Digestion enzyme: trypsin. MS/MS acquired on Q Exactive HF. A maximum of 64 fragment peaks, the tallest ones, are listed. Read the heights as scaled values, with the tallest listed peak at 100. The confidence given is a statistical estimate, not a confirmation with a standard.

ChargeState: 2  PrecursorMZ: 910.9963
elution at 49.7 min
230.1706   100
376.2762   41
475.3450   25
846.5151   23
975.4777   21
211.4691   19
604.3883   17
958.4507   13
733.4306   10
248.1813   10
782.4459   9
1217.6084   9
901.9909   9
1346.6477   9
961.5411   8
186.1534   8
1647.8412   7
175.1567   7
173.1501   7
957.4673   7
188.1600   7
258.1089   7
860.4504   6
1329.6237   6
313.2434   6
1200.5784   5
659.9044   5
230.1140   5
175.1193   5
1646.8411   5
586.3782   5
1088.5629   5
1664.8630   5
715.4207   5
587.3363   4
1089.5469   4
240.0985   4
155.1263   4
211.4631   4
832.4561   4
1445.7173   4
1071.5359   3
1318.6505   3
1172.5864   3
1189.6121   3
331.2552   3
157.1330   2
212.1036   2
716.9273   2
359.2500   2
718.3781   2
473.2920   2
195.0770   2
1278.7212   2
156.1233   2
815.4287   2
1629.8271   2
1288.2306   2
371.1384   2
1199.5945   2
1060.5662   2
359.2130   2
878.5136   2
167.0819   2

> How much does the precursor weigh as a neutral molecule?
1819.978 Da, calculated as (m/z − 1.00728) × 2.

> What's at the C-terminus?
K (lysine).

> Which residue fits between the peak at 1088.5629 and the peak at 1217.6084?
The separation is 129.0455, consistent with glutamate (E) at residue mass 129.0426.

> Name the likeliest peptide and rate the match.
- QEMNK[+229.1629]DLEEVK[+229.1629] (confidence 99%)

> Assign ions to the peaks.
376.2762 (y1), 475.3450 (y2), 604.3883 (y3), 733.4306 (y4), 846.5151 (y5), 961.5411 (y6), 659.9044 (y7^2), 716.9273 (y8^2), 782.4459 (y9^2), 258.1089 (b2), 860.4504 (b5), 975.4777 (b6), 1088.5629 (b7), 1217.6084 (b8), 1346.6477 (b9), 1445.7173 (b10), 359.2500 (y1-17), 586.3782 (y3-18), 715.4207 (y4-18), 240.0985 (b2-18), 371.1384 (b3-18), 957.4673 (b6-18), 958.4507 (b6-17), 1071.5359 (b7-17), 1199.5945 (b8-18), 1200.5784 (b8-17), 1329.6237 (b9-17), 230.1140 (a2), 832.4561 (a5), 1060.5662 (a7), 1189.6121 (a8), 1318.6505 (a9), 901.9909 (precursor-18^2), 473.2920 (internal K[+229.1629]D), 587.3363 (internal NK[+229.1629]D), 718.3781 (internal MNK[+229.1629]D), 230.1706 (intact tag)

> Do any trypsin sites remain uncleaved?
The sequence shows 1: after K5.

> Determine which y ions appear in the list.
y1, y2, y3, y4, y5, y6, y7, y8 and y9.

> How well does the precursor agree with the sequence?
Referenced to the computed m/z of 910.9950, the error is +1.4 ppm.

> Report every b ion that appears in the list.
b2, b5, b6, b7, b8, b9 and b10.